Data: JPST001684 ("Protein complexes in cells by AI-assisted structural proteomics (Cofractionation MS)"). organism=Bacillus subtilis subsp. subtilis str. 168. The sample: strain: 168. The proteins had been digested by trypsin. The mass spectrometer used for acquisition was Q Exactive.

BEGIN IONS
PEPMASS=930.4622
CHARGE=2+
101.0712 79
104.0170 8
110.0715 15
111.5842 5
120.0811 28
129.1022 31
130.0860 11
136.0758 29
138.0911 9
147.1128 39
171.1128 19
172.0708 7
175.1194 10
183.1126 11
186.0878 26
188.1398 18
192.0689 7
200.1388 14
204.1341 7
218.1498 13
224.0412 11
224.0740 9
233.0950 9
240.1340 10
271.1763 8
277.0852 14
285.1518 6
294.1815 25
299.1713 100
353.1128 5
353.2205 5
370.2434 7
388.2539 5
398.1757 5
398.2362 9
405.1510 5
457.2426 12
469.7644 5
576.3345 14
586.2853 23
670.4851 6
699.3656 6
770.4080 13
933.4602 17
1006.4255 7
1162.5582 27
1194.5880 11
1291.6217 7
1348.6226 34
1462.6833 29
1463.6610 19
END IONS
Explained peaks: no ion series assigned
Proposed peptide: unknown